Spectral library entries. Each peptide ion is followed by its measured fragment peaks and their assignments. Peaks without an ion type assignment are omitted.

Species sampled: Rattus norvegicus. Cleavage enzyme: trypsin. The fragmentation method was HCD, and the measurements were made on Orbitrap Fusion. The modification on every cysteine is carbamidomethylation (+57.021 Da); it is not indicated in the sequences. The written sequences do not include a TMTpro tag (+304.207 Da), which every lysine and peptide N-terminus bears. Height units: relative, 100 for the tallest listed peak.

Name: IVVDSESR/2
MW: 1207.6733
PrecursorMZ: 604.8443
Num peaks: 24
157.108 3 y1-H2O
158.092 19 y1-NH3
175.119 34 y1
199.071 3 SE-H2O internal
217.082 6 SE internal
244.140 6 y2-H2O
245.125 21 y2-NH3
262.151 100 y2
305.214 21 cleaved tag
390.303 20 a1
418.298 38 b1
460.215 10 y4-H2O
461.200 5 y4-NH3
478.226 98 y4
517.367 29 b2
576.227 4 y5-NH3
593.252 5 y5
616.436 11 b3
692.320 4 y6
731.462 22 b4
791.389 10 y7
800.484 4 b5-H2O
818.496 5 b5
947.534 3 b6
Assignment confidence: secure, 99%

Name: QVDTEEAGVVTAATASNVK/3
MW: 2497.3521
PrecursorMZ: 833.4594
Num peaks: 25
155.082 9 TA-H2O internal
173.092 11 TA internal
183.113 9 VT-H2O internal
201.123 7 VT internal
258.109 5 EAG internal
259.093 6 EE internal
305.215 22 cleaved tag
433.273 22 b1
451.320 100 y1
532.342 17 b2
550.389 35 y2
647.369 31 b3
664.432 13 y3
730.407 8 b4-H2O
734.443 10 y4-NH3
748.417 20 b4
751.464 27 y4
822.502 10 y5
877.460 25 b5
923.550 9 y6
994.585 5 y7
1006.502 17 b6
1077.540 15 b7
1134.561 45 b8
1233.630 13 b9
Assignment confidence: secure, 99%

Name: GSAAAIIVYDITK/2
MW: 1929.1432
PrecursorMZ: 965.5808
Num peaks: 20
136.076 10 imm Y
227.176 8 II internal
305.215 30 cleaved tag
362.236 23 b1
421.272 8 a2
449.268 24 b2
451.320 79 y1
492.311 8 a3
520.305 38 b3
552.368 26 y2
563.349 7 a4
591.342 60 b4
634.386 8 a5
662.380 100 b5
665.452 42 y3
747.470 9 a6
775.464 89 b6
780.476 10 y4
888.548 35 b7
987.615 21 b8
Assignment confidence: secure, 99%

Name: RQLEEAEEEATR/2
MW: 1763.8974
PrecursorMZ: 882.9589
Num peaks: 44
158.093 29 y1-NH3
175.119 100 y1
201.087 9 EA internal
241.082 12 EE-H2O internal
259.092 13 EE internal
259.140 24 y2-NH3
276.167 10 y2
305.215 12 cleaved tag
347.204 82 y3
458.236 13 y4-H2O
461.315 39 b1
476.247 71 y4
572.349 16 b2-NH3
580.816 25 b7 2+
587.279 11 y5-H2O
589.374 11 b2
605.289 53 y5
645.337 27 b8 2+
674.464 10 a3
685.430 19 b3-NH3
709.858 55 b9 2+
745.376 18 b10 2+
803.506 22 a4
805.369 51 y7
814.475 21 b4-NH3
831.500 35 b4
873.950 21 precursor-H2O 2+
874.444 97 precursor-NH3 2+
916.400 12 y8-H2O
932.547 18 a5
934.412 31 y8
943.516 13 b5-NH3
960.544 34 b5
1014.554 12 b6-NH3
1132.627 24 a7
1160.623 31 b7
1176.537 19 y10
1261.668 18 a8
1286.585 13 y11-H2O
1287.568 18 y11-NH3
1289.667 26 b8
1304.595 17 y11
1390.710 28 a9
1418.710 22 b9
Assignment confidence: secure, 99%

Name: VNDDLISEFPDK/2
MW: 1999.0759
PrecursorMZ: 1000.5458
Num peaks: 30
120.081 6 imm F
217.082 5 SE internal
230.077 4 ND internal
305.214 40 cleaved tag
345.104 6 NDD internal
364.149 3 SEF internal
376.288 33 a1
404.283 51 b1
451.320 94 y1
458.188 7 NDDL internal
518.326 10 b2
566.347 10 y2
633.353 26 b3
663.400 87 y3
748.380 100 b4
810.468 24 y4
833.468 7 a5
861.463 55 b5
939.513 4 y5
946.551 7 a6
974.548 30 b6
1026.544 18 y6
1043.568 8 b7-H2O
1061.579 7 b7
1139.622 6 y7
1172.610 10 b8-H2O
1190.621 10 b8
1309.703 3 a9
1337.688 8 b9
1549.767 3 b11
Assignment confidence: secure, 99%